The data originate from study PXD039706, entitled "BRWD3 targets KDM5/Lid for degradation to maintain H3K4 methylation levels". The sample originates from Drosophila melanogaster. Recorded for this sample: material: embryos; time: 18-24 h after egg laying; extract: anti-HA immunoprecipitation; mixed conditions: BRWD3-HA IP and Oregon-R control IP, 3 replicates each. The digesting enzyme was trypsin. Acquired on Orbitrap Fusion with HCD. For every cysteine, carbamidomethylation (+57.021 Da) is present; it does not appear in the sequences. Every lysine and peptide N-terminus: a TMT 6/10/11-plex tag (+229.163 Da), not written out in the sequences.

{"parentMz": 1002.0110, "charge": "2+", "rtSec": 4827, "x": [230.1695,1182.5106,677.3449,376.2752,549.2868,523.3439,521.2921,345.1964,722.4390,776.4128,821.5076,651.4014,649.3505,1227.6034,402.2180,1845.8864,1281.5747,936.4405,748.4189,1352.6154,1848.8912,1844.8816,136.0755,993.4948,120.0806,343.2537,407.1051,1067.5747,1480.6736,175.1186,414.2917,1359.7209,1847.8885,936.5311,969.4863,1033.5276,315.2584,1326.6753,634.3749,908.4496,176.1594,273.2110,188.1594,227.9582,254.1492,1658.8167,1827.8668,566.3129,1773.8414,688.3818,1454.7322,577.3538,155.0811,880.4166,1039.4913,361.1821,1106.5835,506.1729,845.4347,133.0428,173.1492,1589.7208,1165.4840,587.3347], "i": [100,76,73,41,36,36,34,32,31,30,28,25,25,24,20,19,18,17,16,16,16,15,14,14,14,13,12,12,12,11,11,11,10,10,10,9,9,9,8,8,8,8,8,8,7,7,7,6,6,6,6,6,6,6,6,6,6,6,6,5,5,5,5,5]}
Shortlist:
#1 DGFQVCMDVAQFK 0.99
Modified residues: only the fixed ones | Calculated mass: 2002.0058 Da | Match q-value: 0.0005 | From protein: Heat shock protein 26 (Hsp26, P02517) | Residues: 87-99 | Protein's organism: Drosophila melanogaster | Residues the ladder does not order: none
Marked peaks: 120.0806 = imm. F | 133.0428 = imm. C(cam) | 230.1695 = cleaved tag | 345.1964 = b(1) | 376.2752 = y(1) | 402.2180 = b(2) | 407.1051 = int CMD | 506.1729 = int VCMD | 521.2921 = a(3) | 523.3439 = y(2) | 549.2868 = b(3) | 634.3749 = y(3)-NH3 | 649.3505 = a(4) | 651.4014 = y(3) | 677.3449 = b(4) | 722.4390 = y(4) | 748.4189 = a(5) | 776.4128 = b(5) | 821.5076 = y(5) | 908.4496 = a(6) | 936.4405 = b(6) | 936.5311 = y(6) | 993.4948 = parent-NH3²⁺ | 1067.5747 = y(7) | 1165.4840 = b(8)-NH3 | 1182.5106 = b(8) | 1227.6034 = y(8) | 1281.5747 = b(9) | 1326.6753 = y(9) | 1352.6154 = b(10) | 1454.7322 = y(10) | 1480.6736 = b(11) | 1658.8167 = y(12)